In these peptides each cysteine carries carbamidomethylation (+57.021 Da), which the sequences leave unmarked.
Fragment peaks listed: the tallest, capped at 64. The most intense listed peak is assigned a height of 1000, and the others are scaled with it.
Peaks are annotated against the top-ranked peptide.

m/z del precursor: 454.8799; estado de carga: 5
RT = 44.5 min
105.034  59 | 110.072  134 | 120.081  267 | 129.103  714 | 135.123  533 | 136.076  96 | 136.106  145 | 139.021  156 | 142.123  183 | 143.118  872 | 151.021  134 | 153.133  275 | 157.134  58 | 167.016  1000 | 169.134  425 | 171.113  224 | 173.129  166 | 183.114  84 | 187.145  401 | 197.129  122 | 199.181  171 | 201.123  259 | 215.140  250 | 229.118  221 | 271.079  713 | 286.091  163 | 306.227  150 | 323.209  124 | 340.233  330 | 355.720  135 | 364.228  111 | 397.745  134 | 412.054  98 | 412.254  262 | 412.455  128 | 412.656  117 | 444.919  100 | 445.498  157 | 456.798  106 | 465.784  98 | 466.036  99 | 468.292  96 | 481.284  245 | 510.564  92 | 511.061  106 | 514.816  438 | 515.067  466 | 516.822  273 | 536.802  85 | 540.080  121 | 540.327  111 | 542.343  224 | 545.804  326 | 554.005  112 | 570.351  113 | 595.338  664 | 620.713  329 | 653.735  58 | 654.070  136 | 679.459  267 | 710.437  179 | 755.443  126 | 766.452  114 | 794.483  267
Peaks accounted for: y(5) 542.34 | y(7) +PA 710.44 | y(7)++ 355.72 | y(9)++ +PK 468.29 | y(10)++ +P 516.82 | y(15)++ 766.45 | y(16)+++ +K 554.01 | y(18)+++ +TV 620.71 | y(19)+++ +V 653.74 | y(20)^5 +P 412.05 | b(2) +IT 215.14 | y(1)-H2O 129.10 | b(2)-H2O 197.13 | a(2) 187.15
First choice: ITPVTVKAQTKAPPKPARAAPK
Probability: 0.90
Mass error: -0.1 ppm
Explained intensity: 21%
Bonds covered: 9 of 21
Species: Homo sapiens
Observed mass: 2269.363 Da
Order not fixed by the main ion series: I1-T2, T5-V6, A8-A12, P14-K15, P16-A17, R18-K22

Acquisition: This sample is of Homo sapiens origin. Proteins were cut into peptides with trypsin. Fragmented using HCD.